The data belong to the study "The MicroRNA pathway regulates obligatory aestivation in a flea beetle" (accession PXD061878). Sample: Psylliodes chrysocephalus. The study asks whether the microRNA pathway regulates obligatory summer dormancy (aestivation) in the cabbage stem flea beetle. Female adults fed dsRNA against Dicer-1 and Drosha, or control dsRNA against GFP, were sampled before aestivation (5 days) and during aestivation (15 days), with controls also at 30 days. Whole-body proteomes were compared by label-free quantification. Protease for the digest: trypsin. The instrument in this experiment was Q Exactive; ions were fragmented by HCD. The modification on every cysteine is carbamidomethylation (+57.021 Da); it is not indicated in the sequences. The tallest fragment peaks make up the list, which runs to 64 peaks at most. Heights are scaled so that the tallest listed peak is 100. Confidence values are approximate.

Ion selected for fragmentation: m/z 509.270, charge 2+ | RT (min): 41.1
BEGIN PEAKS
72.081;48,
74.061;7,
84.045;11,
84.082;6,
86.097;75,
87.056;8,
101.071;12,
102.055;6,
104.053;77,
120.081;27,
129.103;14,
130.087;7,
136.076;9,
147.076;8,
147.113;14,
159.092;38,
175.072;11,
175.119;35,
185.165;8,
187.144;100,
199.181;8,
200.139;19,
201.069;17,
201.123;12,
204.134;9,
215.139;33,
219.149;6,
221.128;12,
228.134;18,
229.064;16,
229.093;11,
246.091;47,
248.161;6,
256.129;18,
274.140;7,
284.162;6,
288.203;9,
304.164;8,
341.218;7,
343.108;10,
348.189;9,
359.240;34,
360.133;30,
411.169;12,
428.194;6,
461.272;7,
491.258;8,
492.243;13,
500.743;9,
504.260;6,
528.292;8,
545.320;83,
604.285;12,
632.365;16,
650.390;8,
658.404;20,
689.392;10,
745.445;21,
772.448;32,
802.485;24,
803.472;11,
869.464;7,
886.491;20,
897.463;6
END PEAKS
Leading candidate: MNNIWALR
Assignment confidence: confident
Also possible: none found
Chemical formula: C45H72N14O11S; Calculated mass: 1016.5226 Da; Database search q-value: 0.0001; From protein: D-2-hydroxyglutarate dehydrogenase, mitochondrial (PSYICH_LOCUS5623, A0A9P0CMM4); Location: 391-398; Organism: Psylliodes chrysocephalus; Residues the ladder does not order: none
Peak assignments:
BEGIN PEAKS
72.081;48 none,
74.061;7 none,
84.045;11 none,
84.082;6 none,
86.097;75 immonium L/I,
87.056;8 immonium N,
101.071;12 none,
102.055;6 none,
104.053;77 immonium M,
120.081;27 none,
129.103;14 none,
130.087;7 none,
136.076;9 none,
147.076;8 none,
147.113;14 none,
159.092;38 immonium W,
175.072;11 none,
175.119;35 y1,
185.165;8 none,
187.144;100 none,
199.181;8 none,
200.139;19 internal NI-CO,
201.069;17 none,
201.123;12 none,
204.134;9 none,
215.139;33 none,
219.149;6 none,
221.128;12 none,
228.134;18 internal NI,
229.064;16 b2-NH3,
229.093;11 internal NN,
246.091;47 b2,
248.161;6 none,
256.129;18 none,
274.140;7 none,
284.162;6 none,
288.203;9 y2,
304.164;8 none,
341.218;7 none,
343.108;10 b3-NH3,
348.189;9 none,
359.240;34 y3,
360.133;30 b3,
411.169;12 none,
428.194;6 none,
461.272;7 none,
491.258;8 none,
492.243;13 none,
500.743;9 none,
504.260;6 none,
528.292;8 y4-NH3,
545.320;83 y4,
604.285;12 none,
632.365;16 none,
650.390;8 none,
658.404;20 y5,
689.392;10 none,
745.445;21 none,
772.448;32 y6,
802.485;24 none,
803.472;11 none,
869.464;7 y7-NH3,
886.491;20 y7,
897.463;6 none
END PEAKS